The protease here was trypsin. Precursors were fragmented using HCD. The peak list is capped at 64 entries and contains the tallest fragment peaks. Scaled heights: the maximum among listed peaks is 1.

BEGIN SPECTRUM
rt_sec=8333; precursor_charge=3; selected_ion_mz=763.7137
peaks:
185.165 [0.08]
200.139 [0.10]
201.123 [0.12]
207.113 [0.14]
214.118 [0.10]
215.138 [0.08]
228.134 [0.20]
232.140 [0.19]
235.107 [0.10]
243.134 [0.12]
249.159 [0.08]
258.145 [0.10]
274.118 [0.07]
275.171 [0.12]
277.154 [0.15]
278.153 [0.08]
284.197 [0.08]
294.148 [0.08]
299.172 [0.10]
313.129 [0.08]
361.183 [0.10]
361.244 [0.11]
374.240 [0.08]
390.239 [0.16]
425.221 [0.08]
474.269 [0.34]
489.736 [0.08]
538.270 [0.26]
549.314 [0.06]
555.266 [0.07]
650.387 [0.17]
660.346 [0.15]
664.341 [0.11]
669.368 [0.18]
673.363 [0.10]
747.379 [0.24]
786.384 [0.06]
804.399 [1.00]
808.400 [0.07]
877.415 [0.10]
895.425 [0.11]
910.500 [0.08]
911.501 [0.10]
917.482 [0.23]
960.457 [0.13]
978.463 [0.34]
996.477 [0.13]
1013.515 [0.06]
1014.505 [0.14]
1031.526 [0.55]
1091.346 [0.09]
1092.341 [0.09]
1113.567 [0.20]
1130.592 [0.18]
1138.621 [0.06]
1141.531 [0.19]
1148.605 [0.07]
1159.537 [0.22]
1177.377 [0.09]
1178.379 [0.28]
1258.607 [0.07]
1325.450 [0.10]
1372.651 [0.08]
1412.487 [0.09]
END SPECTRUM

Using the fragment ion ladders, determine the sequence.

The uncharged mass of the precursor at m/z 763.7137 (3+) is 2288.119 Da.

Take water plus a proton (19.018) as the start and read the y series from the C-terminus:
y2 232.140: +213.122 = maybe G + R, or N + V; order not shown
y3 361.183: +129.043 = E
y4 474.269: +113.086 = L/I
y5 660.346: +186.077 = W
y6 747.379: +87.033 = S
y7 804.399: +57.020 = G
y8 917.482: +113.083 = L/I
y9 1031.526: +114.044 = N
y10 1130.592: +99.066 = V
How far from the last y ion to MH+? 1158.53 = a gap of unknown composition

The b series is read from the N-terminus and starts from a proton (1.007):
b2 228.134: +227.127 = maybe A + R, or L/I + N, or Q + V; order not shown
b3 299.172: +71.038 = A
b5 549.314: +250.142 = maybe H + L/I; order not shown
b6 664.341: +115.027 = D
b8 808.400: +144.059 = maybe G + S; order not shown
b9 895.425: +87.025 = S
b10 996.477: +101.052 = T
b11 1159.537: +163.060 = Y
b12 1258.607: +99.070 = V
b13 1372.651: +114.044 = N

Result: <227.127>A<250.142>D<144.059>STYVNLGSWLE<213.122>, incomplete where a mass is shown. Leu and Ile weigh the same, so both are written L.

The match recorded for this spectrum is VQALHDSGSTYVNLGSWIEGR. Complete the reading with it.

227.127 Da is VQ, whose residues add up to 227.127.
250.142 Da is LH, whose residues add up to 250.143.
144.059 Da is SG, whose residues add up to 144.053.
213.122 Da is GR, whose residues add up to 213.123.
The whole peptide comes to 2288.119 Da, against 2288.119 measured.

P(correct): 99%
Annotated peaks:
* 804.399 = y7
* 1031.526 = y9
* 474.269 = y4
* 978.463 = b10-H2O
* 747.379 = y6
* 917.482 = y8
* 1159.537 = b11
* 1113.567 = y10-NH3
* 228.134 = b2
* 232.140 = y2
* 1141.531 = b11-H2O
* 1130.592 = y10
* 660.346 = y5
* 1014.505 = y9-NH3
* 996.477 = b10
* 243.134 = IE internal
* 895.425 = b9
* 664.341 = b6
* 214.118 = VN internal
* 200.139 = a2
* 299.172 = b3
* 361.183 = y3
* 258.145 = LGS internal
* 877.415 = b9-H2O
* 215.138 = IE-CO internal
* 1372.651 = b13
* 489.736 = b10-H2O^2
* 1258.607 = b12
* 274.118 = SW internal
* 808.400 = b8
* 549.314 = b5
* 786.384 = y7-H2O
* 1013.515 = y9-H2O